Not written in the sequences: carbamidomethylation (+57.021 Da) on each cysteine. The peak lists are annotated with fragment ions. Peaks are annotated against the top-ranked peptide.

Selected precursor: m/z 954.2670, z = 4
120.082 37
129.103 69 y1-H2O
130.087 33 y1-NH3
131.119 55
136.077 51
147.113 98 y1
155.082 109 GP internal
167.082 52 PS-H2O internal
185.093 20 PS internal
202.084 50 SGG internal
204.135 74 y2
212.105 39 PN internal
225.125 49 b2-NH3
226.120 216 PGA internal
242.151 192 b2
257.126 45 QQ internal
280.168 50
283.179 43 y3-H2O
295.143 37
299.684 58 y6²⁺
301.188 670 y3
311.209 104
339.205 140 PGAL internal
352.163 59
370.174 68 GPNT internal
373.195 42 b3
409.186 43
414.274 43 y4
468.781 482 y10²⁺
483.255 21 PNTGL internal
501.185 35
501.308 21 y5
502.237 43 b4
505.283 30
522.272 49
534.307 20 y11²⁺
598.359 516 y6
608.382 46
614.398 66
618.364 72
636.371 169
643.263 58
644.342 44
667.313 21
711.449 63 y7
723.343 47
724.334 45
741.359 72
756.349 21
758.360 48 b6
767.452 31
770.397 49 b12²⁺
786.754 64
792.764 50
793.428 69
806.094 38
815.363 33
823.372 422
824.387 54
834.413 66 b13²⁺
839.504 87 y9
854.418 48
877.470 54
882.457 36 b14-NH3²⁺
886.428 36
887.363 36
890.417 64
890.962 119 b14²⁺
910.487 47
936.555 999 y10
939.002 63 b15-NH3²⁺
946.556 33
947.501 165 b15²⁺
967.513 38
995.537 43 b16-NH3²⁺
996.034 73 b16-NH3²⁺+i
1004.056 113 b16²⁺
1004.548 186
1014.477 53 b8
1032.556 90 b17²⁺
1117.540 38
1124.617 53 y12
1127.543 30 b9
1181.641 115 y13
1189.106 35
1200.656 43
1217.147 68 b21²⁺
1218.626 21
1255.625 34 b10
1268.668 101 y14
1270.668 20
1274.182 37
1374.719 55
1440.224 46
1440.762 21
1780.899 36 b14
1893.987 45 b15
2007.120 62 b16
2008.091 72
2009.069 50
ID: LQMEQQQQLQQRQILLGPNTGLSGGMPGALPSLPGK (near certain)
Elemental formula: C164H277N49O51S2
Calculated mass: 3813.0029 Da
Error: +9.4 ppm
Intensity explained: 66%
Backbone bonds with an ion: 27 of 35
Protein's organism: Homo sapiens

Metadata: Sample source (organism): Homo sapiens. Conditions of this sample: method: Q Exactive, LC-MS/MS. The peptides result from digestion with trypsin. The experiment used HCD for fragmentation.